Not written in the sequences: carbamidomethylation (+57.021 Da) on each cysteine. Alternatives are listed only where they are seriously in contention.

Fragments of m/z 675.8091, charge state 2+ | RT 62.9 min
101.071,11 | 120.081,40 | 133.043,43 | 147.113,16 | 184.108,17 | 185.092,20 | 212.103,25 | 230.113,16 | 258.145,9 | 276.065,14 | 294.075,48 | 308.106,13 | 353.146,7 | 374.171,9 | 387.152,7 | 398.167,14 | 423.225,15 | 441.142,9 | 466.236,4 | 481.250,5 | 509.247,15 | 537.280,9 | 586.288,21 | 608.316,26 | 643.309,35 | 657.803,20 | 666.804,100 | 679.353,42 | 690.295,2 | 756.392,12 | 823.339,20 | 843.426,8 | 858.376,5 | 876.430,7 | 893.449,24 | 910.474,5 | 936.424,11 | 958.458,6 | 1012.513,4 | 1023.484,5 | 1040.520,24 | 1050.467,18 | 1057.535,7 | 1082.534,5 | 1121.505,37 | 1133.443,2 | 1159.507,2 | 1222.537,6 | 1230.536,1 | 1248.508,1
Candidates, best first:
- QTANLRPEFCD (confidence 99%)
Chemical formula: C56H87N17O20S | Matched intensity: 59% | Cleavages seen: 6 of 10 | From protein: T20D4.11-like domain-containing protein (CELE_T13F3.6, O18089) | Species: Caenorhabditis elegans | Order not fixed by the main ion series: Q1-T2, R6-E8, C10-D11
Assigned peaks: a1 101.07, F immonium 120.08, C(cam) immonium 133.04, b2-H2O 212.10, b2 230.11, y2-H2O 276.07, y2 294.08, internal FC 308.11, internal PEF 374.17, b4-NH3 398.17, y3 441.14, p-H2O(2+) 666.80, y6 823.34, b8-NH3 893.45, b8 910.47, y7 936.42, b9-NH3 1040.52, y8 1050.47, b9 1057.54, y9 1121.51

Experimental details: This one is from Caenorhabditis elegans. Experimental condition: material: whole worms; extract: tryptic digest of worm lysate. Cleaved with trypsin. MS/MS acquired on Q Exactive.